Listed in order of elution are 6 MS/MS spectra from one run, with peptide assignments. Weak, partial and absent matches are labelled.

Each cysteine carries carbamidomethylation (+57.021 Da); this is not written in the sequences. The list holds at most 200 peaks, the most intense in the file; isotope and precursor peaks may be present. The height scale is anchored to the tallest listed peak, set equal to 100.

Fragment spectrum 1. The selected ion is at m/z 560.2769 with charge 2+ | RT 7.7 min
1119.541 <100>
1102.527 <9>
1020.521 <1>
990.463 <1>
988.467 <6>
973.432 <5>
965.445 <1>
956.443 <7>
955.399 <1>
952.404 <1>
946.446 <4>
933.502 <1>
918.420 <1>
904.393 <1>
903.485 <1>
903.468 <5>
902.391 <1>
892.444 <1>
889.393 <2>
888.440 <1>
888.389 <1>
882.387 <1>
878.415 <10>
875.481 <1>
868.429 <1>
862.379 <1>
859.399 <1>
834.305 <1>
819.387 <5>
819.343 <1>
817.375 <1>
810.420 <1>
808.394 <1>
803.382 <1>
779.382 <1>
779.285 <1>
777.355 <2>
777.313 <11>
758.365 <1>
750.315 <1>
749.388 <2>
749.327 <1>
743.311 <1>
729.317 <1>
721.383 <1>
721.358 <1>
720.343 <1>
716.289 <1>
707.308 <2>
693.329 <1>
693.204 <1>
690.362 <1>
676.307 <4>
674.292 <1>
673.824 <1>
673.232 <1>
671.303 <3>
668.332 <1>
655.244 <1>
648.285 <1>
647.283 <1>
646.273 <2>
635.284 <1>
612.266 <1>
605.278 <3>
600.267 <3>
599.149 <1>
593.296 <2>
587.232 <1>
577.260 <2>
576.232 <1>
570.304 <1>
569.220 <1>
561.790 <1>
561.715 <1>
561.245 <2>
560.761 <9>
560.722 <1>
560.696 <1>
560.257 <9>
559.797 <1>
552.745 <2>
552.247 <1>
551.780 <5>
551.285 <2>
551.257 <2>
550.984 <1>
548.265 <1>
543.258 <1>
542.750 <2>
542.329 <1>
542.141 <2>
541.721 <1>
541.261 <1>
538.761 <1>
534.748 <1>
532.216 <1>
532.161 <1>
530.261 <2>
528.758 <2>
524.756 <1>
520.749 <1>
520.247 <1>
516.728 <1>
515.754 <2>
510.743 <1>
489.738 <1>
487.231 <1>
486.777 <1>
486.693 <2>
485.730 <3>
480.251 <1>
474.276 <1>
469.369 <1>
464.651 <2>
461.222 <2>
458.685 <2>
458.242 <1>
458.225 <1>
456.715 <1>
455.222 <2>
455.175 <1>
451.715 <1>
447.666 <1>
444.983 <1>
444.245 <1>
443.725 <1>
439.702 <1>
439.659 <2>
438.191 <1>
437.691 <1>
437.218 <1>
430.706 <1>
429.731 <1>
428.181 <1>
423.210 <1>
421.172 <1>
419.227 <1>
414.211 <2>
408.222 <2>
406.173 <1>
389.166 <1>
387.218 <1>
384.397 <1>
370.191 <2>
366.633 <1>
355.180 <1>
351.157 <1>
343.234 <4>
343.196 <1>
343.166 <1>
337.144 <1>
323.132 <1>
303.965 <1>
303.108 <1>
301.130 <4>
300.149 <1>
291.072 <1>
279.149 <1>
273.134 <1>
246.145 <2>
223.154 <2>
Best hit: no reliable match

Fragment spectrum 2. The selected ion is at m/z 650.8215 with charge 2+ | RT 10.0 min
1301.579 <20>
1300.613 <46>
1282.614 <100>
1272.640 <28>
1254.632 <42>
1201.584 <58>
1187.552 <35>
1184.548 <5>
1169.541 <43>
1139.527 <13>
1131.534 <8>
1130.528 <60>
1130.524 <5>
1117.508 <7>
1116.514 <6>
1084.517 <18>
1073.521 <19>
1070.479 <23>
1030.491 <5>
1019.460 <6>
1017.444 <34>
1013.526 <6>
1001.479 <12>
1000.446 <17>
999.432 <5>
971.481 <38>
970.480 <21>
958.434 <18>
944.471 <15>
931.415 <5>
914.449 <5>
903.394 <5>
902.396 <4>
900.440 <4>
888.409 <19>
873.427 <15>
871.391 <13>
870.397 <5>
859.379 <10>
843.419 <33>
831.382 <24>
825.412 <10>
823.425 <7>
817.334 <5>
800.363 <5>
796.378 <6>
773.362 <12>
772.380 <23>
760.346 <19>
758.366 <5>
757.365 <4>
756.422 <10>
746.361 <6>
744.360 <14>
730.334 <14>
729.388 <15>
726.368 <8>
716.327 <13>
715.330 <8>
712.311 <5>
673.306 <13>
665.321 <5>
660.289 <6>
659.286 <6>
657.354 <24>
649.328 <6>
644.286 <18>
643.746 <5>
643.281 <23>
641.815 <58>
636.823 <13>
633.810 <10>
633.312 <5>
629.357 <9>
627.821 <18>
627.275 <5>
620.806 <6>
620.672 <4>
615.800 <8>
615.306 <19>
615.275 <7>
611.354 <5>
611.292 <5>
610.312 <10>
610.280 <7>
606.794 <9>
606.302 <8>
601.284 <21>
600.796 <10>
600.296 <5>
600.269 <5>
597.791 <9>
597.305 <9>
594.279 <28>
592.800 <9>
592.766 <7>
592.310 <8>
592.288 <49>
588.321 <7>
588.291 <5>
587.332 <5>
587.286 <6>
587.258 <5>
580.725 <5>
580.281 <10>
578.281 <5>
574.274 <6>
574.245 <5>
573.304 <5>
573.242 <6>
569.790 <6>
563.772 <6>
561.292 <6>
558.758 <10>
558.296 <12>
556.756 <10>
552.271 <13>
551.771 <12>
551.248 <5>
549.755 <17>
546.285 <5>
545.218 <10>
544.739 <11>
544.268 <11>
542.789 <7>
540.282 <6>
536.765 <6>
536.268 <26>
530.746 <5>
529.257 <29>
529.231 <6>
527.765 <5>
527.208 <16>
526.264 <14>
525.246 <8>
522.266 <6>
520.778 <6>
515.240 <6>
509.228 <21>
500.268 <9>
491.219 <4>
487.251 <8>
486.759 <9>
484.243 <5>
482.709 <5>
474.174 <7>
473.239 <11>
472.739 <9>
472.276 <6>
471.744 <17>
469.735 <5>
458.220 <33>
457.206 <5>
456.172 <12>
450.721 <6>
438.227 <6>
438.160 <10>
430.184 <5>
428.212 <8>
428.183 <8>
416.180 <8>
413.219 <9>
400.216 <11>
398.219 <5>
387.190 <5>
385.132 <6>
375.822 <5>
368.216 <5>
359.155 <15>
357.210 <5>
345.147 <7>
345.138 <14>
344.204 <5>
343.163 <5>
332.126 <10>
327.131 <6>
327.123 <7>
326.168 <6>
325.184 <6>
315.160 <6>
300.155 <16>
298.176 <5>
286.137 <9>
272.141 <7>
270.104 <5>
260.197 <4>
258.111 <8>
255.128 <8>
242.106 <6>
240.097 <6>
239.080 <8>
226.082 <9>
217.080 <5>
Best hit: not identified

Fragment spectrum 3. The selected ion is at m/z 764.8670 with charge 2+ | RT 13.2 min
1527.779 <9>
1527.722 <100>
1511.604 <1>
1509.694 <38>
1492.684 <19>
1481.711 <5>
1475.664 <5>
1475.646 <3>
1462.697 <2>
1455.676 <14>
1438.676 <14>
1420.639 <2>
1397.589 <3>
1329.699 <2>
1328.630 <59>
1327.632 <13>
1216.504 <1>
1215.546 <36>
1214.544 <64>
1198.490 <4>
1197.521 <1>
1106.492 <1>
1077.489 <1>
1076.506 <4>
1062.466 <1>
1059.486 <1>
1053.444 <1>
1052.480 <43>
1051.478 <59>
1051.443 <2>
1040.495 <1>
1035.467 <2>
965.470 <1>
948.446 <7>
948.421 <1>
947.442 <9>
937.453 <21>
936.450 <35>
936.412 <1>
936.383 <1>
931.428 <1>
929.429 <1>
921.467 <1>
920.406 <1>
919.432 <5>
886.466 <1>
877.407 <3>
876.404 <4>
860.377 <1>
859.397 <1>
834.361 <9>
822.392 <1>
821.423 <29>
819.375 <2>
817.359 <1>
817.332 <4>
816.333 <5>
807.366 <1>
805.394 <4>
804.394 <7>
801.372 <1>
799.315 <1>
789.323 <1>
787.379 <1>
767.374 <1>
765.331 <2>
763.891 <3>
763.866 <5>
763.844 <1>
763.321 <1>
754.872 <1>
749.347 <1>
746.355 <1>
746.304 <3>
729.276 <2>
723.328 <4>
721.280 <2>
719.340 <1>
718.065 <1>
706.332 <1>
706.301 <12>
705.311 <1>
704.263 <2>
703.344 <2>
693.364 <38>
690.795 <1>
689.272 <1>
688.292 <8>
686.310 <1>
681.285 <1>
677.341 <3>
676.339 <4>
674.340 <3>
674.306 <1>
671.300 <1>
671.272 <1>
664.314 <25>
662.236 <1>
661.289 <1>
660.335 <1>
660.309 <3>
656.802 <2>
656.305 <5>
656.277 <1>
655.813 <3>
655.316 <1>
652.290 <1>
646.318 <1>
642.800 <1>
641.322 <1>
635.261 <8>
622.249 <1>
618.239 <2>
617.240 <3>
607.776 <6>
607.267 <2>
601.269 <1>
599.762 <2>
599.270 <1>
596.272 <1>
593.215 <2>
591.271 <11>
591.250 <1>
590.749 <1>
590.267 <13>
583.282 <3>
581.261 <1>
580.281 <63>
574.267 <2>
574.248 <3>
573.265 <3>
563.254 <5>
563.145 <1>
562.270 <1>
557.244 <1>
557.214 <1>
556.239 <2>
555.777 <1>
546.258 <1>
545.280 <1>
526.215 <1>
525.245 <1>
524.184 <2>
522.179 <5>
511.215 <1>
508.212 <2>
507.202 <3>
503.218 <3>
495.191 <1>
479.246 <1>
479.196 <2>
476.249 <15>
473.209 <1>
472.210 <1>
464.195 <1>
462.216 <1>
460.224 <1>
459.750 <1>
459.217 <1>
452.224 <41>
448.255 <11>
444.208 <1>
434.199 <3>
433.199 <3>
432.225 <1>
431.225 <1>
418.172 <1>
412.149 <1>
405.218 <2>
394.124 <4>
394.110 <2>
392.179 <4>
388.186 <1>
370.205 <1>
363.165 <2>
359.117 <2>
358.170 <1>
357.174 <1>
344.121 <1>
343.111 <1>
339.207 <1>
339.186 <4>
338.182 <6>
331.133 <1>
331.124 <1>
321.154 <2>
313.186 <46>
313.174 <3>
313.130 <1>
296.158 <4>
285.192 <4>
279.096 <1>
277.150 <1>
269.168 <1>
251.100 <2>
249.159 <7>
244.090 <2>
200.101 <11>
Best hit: no reliable match

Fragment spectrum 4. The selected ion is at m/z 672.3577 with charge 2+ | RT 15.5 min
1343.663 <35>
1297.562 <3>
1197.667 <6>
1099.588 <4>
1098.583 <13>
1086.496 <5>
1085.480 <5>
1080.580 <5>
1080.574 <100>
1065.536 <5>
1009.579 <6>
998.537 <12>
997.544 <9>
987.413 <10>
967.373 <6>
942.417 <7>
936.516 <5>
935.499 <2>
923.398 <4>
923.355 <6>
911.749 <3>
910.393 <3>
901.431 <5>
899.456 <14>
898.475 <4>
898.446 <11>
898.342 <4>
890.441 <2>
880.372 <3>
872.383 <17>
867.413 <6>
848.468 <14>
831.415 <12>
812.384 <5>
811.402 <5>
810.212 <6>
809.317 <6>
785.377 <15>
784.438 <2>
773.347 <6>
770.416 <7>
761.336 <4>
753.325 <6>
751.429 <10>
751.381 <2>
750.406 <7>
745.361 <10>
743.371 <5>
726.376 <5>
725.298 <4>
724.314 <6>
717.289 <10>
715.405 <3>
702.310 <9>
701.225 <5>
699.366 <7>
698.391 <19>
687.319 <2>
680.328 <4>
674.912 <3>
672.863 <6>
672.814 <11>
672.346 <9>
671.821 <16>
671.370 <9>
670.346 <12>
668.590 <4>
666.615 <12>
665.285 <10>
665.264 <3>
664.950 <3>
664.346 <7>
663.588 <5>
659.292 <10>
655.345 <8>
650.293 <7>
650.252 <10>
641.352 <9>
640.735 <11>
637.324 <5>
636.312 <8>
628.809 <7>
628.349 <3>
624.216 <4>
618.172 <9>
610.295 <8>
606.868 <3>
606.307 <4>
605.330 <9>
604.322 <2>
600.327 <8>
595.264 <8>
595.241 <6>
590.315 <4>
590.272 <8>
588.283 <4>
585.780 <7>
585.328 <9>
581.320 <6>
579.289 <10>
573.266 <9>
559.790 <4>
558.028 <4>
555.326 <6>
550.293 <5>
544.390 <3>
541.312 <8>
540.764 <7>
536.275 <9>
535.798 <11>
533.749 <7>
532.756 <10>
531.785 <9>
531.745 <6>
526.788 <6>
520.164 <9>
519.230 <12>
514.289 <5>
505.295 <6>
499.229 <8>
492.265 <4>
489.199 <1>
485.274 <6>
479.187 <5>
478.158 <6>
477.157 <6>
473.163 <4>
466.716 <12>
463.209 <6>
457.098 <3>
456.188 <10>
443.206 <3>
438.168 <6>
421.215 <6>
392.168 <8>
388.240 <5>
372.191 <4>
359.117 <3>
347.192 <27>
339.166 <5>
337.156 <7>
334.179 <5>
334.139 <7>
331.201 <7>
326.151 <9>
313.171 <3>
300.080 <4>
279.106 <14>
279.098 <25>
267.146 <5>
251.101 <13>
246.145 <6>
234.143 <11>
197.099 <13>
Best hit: not identified

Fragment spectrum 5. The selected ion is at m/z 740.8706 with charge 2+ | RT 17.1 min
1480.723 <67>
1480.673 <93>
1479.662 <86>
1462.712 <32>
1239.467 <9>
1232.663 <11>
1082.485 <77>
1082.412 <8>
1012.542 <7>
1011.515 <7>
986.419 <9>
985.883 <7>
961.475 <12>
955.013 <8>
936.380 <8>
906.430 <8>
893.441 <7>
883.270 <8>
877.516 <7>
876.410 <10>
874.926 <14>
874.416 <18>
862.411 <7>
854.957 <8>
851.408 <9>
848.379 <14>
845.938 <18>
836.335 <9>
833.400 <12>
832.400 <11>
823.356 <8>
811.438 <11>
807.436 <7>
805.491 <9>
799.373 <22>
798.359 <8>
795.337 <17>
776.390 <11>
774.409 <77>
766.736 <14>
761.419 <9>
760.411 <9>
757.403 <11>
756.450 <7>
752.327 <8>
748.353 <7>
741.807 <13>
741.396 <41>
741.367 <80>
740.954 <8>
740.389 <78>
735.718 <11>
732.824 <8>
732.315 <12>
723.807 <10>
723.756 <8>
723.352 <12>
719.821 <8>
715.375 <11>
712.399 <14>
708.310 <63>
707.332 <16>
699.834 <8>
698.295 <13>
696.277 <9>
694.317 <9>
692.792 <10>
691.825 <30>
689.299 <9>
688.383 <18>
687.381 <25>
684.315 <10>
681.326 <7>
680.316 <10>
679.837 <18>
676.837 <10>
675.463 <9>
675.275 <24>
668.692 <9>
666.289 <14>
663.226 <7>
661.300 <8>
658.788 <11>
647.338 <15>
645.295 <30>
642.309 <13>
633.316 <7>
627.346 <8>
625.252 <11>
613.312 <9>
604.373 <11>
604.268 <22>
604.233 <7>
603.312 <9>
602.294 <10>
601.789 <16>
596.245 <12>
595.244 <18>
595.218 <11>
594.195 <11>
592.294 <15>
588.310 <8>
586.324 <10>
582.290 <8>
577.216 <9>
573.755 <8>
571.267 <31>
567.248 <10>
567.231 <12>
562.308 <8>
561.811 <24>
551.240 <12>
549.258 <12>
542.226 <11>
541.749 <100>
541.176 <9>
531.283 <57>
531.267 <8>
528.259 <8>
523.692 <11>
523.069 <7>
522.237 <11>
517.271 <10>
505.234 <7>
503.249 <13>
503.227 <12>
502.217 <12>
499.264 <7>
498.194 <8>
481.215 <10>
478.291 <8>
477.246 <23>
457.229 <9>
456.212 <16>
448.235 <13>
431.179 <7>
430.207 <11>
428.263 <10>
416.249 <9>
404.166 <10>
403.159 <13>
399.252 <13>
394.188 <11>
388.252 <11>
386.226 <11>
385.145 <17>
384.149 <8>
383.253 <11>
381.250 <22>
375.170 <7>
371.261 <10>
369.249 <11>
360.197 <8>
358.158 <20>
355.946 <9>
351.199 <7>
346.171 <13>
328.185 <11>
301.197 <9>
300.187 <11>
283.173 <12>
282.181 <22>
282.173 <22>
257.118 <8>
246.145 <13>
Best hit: unknown

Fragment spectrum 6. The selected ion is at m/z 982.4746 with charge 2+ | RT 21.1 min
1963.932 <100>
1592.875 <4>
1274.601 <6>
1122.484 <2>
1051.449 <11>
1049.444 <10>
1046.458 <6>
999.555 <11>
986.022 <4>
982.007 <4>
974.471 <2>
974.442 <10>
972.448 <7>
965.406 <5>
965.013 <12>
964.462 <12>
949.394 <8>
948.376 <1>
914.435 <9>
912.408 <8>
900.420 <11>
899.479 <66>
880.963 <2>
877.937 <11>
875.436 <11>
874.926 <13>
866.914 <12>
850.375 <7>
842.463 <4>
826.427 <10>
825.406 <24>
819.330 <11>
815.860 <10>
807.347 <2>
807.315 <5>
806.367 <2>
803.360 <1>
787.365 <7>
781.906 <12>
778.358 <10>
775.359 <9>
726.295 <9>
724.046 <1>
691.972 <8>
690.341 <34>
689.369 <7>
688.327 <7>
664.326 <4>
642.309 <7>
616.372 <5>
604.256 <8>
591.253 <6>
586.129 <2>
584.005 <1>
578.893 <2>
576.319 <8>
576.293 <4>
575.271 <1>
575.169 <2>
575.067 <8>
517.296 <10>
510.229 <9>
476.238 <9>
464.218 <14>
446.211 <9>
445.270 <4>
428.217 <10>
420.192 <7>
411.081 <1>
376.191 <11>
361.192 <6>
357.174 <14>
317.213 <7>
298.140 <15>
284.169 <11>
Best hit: no reliable match

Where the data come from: The biological material was derived from Saccharomyces cerevisiae. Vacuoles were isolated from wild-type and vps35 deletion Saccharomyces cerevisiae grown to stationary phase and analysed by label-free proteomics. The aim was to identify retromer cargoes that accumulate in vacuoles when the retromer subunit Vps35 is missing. The sample: strain: BY4741; material: isolated vacuoles; genotype: vps35 deletion; time: stationary phase. The sample was digested using trypsin. The data come from timsTOF Pro.